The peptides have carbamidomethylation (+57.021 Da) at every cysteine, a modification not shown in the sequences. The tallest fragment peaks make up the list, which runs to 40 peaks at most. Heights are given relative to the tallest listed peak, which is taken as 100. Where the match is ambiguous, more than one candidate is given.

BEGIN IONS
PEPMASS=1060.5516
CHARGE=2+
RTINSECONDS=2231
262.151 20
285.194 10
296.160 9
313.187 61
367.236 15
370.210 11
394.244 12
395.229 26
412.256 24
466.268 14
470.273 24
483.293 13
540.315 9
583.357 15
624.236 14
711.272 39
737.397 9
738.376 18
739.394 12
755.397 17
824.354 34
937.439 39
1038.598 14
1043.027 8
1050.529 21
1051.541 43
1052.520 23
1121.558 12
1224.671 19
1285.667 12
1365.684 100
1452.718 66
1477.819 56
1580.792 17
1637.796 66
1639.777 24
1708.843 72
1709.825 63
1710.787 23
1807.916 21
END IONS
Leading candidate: QALVAGQSPFAIILSCSDSR
Match confidence: 0.90
Modifications: only the fixed ones | Elemental formula: C91H150N26O30S | Calculated monoisotopic mass: 2119.0732 Da | Mass error: +7.3 ppm | Share of listed intensity explained: 71% | Cleavages seen: 13 of 19 | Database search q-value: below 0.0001 | Source protein: Carbonic anhydrase (MXAN_0617, Q1DEN8) | Taxon: Myxococcus xanthus | Observed mass: 2119.089 Da | Stretches of unproven order: Q1-L3, P9-F10, C16-D18, S19-R20
Peaks accounted for: 262.151: y2; 285.194: a3; 296.160: b3-NH3; 313.187: b3; 394.244: b4-H2O; 395.229: b4-NH3; 412.256: b4; 466.268: b5-NH3; 483.293: b5; 540.315: b6; 624.236: y5; 711.272: y6; 737.397: b8-H2O; 738.376: b8-NH3; 755.397: b8; 824.354: y7; 937.439: y8; 1050.529: y9; 1051.541: precursor-H2O++; 1121.558: y10; 1365.684: y12; 1452.718: y13; 1580.792: y14; 1637.796: y15; 1708.843: y16; 1807.916: y17
Another precursor seems to contribute: SVSLEQPGVWGGLIDLPPTR, charge 2, m/z 1061.07; its peaks: 470.273: y4; 583.357: y5; 1038.598: y10; 1224.671: y11; 1477.819: y14

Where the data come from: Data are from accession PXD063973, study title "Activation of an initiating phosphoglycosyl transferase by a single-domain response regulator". This one is from Myxococcus xanthus DK 1622. Sample conditions: strain: DK1622 background; material: cells. Enzyme used for proteolysis: trypsin. The fragmentation method was HCD, and the measurements were made on Orbitrap Exploris 480.